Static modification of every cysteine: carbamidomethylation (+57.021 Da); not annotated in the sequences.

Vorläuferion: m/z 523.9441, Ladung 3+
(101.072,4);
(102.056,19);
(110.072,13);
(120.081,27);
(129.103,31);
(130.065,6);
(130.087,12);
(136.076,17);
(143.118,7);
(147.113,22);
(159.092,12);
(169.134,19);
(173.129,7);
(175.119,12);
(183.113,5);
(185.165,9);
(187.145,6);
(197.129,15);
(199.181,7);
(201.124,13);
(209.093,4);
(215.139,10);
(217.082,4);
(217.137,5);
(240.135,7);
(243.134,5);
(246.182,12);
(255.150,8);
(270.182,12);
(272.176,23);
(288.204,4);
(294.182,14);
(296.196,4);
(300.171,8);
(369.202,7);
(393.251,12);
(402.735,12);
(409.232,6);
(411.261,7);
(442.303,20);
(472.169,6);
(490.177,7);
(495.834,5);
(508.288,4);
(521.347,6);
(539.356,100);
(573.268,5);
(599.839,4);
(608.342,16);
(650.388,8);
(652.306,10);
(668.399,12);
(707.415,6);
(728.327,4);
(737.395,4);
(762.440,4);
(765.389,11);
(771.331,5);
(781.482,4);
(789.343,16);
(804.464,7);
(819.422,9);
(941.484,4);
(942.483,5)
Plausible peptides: {"WIGSETDLEPPVVK": "confident"}
Modifications: none | Share of listed intensity explained: 50% | Backbone bonds with an ion: 9 of 13 | From protein: Protein phosphatase 1 regulatory subunit 12A (PPP1R12A, O14974) | Protein's organism: Homo sapiens | Precursor neutral mass: 1568.810 Da
Annotation: 147.11 y1 +K, 246.18 y2 +V, 173.13 y3++ +V, 442.30 y4 +P, 539.36 y5 +P, 270.18 y5++, 668.40 y6 +E, 781.48 y7 +L, 300.17 b2 +WI, 573.27 b5 +GSE, 789.34 b7 +TD, 129.10 y1-H2O, 130.09 y1-NH3, 650.39 y6-H2O, 771.33 b7-H2O, 272.18 a2, 294.18 int(PPV), 296.20 int(PVV), 393.25 int(PPVV), 102.06 immonium E, 159.09 immonium W

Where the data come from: The biological source of the sample is Homo sapiens. Proteolytic enzyme: trypsin. Fragmentation by HCD.